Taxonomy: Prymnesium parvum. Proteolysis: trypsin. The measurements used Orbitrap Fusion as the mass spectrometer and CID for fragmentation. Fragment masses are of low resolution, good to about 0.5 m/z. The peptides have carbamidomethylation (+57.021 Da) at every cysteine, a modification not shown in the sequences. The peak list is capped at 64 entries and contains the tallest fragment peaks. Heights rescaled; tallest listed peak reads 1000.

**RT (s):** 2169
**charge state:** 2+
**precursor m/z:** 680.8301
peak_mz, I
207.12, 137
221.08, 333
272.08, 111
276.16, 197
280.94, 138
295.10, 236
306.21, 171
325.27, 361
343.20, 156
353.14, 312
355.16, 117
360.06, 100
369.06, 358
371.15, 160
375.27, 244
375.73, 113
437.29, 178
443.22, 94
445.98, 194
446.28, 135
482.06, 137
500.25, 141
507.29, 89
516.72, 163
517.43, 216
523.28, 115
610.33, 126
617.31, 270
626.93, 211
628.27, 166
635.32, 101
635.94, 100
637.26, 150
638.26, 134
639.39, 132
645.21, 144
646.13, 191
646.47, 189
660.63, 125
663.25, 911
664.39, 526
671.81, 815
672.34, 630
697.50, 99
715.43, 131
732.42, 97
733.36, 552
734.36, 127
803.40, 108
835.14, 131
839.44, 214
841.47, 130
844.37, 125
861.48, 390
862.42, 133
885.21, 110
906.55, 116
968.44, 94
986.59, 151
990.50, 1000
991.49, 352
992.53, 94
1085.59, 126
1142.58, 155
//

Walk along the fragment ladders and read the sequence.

The precursor ion (m/z 680.8301, charge 2+) has a neutral mass of 1359.646 Da.

From a start of water plus a proton (19.018), the y ions read from the C-terminal end:
y2 276.16: +257.14 = a gap, perhaps A + W, or C(+57.02) + P, or E + K/Q, or R + T
y3 375.27: +99.11 = V
y4 446.28: +71.01 = A
y5 517.43: +71.15 = A
y6 646.47: +129.04 = E
y7 733.36: +86.89 = S
y8 861.48: +128.12 = K/Q
y9 990.50: +129.02 = E
Delta (MH+ - last y): 370.15 = a gap that this step does not resolve

b ladder (N-terminus first), start = proton (1.007):
b 272.08: +271.07 = a gap, perhaps D + R
b 371.15: +99.07 = V
b 500.25: +129.10 = E
b 628.27: +128.02 = K/Q
b 715.43: +87.16 = S
b 844.37: +128.94 = E
b 986.59: +142.22 = maybe A + A
b 1085.59: +99.00 = V
Last b ion to whole peptide (MH+, less water): 257.05 = a gap, perhaps A + W, or C(+57.02) + P, or E + K/Q, or R + T

What the steps support is [271.07]VE(K/Q)SEAAV[257.14]; they leave the rest open.

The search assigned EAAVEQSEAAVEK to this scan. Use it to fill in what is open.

EAA weighs 271.117, for the gap of 271.07.
EK weighs 257.138, for the gap of 257.14.
The peptide's calculated mass is 1359.652 Da.

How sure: 99%
Annotated peaks: [(272.08, "b3"), (276.16, "y2"), (343.20, "a4"), (353.14, "b4-18"), (371.15, "b4"), (375.27, "y3"), (446.28, "y4"), (500.25, "b5"), (517.43, "y5"), (610.33, "b6-18"), (628.27, "b6"), (646.47, "y6"), (671.81, "precursor-18^2"), (715.43, "b7"), (733.36, "y7"), (734.36, "y7 iso1"), (844.37, "b8"), (861.48, "y8"), (862.42, "y8 iso1"), (968.44, "b10-18"), (986.59, "b10"), (990.50, "y9"), (991.49, "y9 iso1"), (1085.59, "b11"), (1142.58, "y11-18")]